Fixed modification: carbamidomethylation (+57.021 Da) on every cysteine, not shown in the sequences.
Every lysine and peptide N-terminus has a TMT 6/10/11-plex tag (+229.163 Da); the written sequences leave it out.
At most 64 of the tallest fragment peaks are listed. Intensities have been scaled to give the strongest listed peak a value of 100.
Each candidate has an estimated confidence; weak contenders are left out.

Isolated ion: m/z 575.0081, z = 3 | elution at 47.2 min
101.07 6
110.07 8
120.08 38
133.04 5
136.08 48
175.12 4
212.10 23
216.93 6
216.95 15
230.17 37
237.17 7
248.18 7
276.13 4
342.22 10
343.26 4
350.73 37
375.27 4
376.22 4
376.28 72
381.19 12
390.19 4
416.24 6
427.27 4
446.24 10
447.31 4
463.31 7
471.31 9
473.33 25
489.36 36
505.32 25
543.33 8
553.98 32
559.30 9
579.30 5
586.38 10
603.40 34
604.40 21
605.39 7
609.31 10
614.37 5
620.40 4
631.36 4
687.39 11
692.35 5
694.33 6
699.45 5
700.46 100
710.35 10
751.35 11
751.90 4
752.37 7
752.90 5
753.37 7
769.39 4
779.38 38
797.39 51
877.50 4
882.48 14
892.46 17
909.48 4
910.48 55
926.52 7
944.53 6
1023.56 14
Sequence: SEYTSLIPNLK
Confidence in the match: high
Alternatives: none close
Modifications: only the fixed ones | Chemical formula: C73[13C]8H133N15[15N]2O23 | Monoisotopic mass: 1721.9969 Da | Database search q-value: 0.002 | Source protein: Low-density lipoprotein receptor (Ldlr, P35952) | Observed mass: 1722.002 Da
What each peak is:
136.08: Y immonium
212.10: internal PN
230.17: tag ion
342.22: y4-NH3 2+
350.73: y4 2+
376.28: y1
446.24: b2
489.36: y2
586.38: y3-NH3
603.40: y3
609.31: b3
692.35: b4-H2O
700.46: y4
710.35: b4
769.39: a5
779.38: b5-H2O
797.39: b5
882.48: a6
892.46: b6-H2O
910.48: b6
1023.56: b7

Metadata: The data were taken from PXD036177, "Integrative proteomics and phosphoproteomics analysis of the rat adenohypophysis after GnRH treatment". Origin (species): Rattus norvegicus. Sample conditions: material: adenohypophysis; multiplexed conditions: negative control and GnRH (gonadorelin) treated. For digestion, trypsin was used. The instrument in this experiment was Q Exactive HF; ions were fragmented by HCD.